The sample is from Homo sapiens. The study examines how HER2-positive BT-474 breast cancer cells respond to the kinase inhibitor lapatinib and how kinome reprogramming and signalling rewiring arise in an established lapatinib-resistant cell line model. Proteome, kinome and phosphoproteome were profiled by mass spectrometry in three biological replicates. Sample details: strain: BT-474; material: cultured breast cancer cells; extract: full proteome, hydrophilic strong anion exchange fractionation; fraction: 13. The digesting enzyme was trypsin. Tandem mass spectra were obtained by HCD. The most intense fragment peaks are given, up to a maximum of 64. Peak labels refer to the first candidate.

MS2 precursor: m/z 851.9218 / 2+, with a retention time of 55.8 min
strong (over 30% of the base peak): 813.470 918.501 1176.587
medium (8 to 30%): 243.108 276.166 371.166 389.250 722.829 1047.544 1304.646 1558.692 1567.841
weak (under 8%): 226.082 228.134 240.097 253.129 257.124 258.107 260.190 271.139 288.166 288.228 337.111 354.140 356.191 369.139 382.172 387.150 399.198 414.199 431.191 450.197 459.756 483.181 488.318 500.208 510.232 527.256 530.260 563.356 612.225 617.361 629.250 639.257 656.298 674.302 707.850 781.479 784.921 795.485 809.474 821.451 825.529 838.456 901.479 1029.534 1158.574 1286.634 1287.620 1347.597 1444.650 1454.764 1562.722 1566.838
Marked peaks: QE-H2O internal 240.097, NQ internal 243.108, b2-H2O 253.129, QQ internal 257.124, QE internal 258.107, b2 271.139, y2 276.166, QEE-H2O internal 369.139, NQQ internal 371.166, b3-NH3 382.172, QEE internal 387.150, y3 389.250, b3 399.198, EPGF internal 431.191, y8++ 459.756, y4 488.318, NQQE internal 500.208, b4-NH3 510.232, b4 527.256, PGFEV internal 530.260, y5 617.361, b5 656.298, y12-H2O++ 707.850, y7 821.451, y8-NH3 901.479, y8 918.501, y9-H2O 1029.534, y9 1047.544, y10-H2O 1158.574, y10 1176.587, y11-H2O 1286.634, y11-NH3 1287.620, y11 1304.646
Assignment: [+43.0058]-INQQEEPGFEVITR
Chance of being right: 0.99
Lower-ranked matches: none close
Modified residues: carbamylation on the N-terminus
Formula: C73H115N21O26
Error: -1.9 ppm
Explained intensity: 59%
Cleavages seen: 10 of 13
Protein: TBC1 domain family member 15 (TBC1D15, Q8TC07)
Species: Homo sapiens
Observed mass: 1701.829 Da
Residues the ladder does not order: I1-N2, G8-F9, T13-R14